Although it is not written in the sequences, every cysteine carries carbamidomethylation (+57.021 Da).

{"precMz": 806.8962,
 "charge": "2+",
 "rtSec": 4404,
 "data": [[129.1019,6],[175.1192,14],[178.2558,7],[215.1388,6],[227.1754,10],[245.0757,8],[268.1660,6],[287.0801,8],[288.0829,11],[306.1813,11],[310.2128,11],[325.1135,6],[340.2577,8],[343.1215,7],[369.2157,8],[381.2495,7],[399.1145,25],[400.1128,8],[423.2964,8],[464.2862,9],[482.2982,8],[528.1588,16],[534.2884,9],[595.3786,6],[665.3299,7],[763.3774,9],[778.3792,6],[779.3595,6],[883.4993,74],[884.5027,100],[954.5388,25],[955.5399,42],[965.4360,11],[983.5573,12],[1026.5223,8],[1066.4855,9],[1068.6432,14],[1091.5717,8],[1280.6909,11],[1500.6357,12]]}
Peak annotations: 883.4993 is y8 | 399.1145 is b4-H2O | 954.5388 is y9 | 528.1588 is b5-H2O | 175.1192 is y1 | 288.0829 is N[+0.9840]GD internal | 965.4360 is b10-H2O | 245.0757 is b2
Match: EN[+0.9840]GDELAPGVNELVR [fairly high]
Modifications: deamidation on N2 | Theoretical neutral mass: 1611.7740 Da | Explained intensity: 32% | Stretches of unproven order: E1-N2, G3-L6, P8-V14

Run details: The sample was obtained from Moorella thermoacetica ATCC 39073. Recorded for this sample: strain: ATCC 39073. Enzyme used for proteolysis: trypsin. MS2 spectra: HCD, acquired on Orbitrap Fusion Lumos.